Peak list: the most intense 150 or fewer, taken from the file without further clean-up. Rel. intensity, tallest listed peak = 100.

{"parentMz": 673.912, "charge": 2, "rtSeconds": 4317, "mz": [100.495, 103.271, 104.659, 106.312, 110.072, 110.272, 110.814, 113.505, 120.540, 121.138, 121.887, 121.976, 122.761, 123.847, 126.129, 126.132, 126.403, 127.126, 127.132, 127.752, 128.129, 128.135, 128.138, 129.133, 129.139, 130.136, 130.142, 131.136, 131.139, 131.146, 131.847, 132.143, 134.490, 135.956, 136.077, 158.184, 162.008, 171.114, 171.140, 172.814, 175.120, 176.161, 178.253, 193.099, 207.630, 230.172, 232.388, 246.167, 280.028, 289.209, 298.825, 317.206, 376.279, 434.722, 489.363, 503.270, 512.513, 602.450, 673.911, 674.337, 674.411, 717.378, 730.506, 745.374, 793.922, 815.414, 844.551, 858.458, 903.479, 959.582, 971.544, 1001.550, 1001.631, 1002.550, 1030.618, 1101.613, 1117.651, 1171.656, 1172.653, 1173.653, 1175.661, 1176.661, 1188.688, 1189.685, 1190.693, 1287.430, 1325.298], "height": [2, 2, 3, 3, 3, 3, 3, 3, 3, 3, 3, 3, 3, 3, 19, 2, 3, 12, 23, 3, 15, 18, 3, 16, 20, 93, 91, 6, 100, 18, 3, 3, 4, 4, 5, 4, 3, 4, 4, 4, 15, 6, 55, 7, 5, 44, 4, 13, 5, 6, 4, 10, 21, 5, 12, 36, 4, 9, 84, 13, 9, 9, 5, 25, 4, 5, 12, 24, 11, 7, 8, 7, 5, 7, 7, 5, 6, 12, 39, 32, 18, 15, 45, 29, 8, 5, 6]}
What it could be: {"(tmt)-SADNGALLK(tmt)": "almost certain"}
Share of listed intensity explained: 62%
Backbone bonds with an ion: 7 of 8
Protein match: Dihydropteroate synthase DHPS (Dhaf_0722, B8FW00)
Position in protein: 167-175
Peptide ends: one end was not made by the enzyme
Fragment annotation:
* 126.129 = reporter ion
* 126.132 = reporter ion
* 127.126 = reporter ion
* 127.132 = reporter ion
* 128.129 = reporter ion
* 128.135 = reporter ion
* 128.138 = reporter ion
* 129.133 = reporter ion
* 129.139 = reporter ion
* 130.136 = reporter ion
* 130.142 = reporter ion
* 131.136 = reporter ion
* 131.139 = reporter ion
* 131.146 = reporter ion
* 132.143 = reporter ion iso1
* 230.172 = whole tag
* 289.209 = a1
* 317.206 = b1
* 376.279 = y1
* 489.363 = y2
* 503.270 = b3
* 602.450 = y3
* 673.911 = parent++
* 674.411 = parent++ iso1
* 717.378 = a6
* 730.506 = y5
* 745.374 = b6
* 844.551 = y6
* 858.458 = b7
* 959.582 = y7
* 971.544 = b8
* 1030.618 = y8

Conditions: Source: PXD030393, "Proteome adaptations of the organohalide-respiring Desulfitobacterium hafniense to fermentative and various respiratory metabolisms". Species of origin: Desulfitobacterium hafniense DCB-2. The sample: strain: DCB-2; material: cells; extract: OFF-Gel peptide fraction; fraction: 03. Proteolysis: trypsin. Mass spectrometer Orbitrap Fusion Lumos, fragmentation HCD.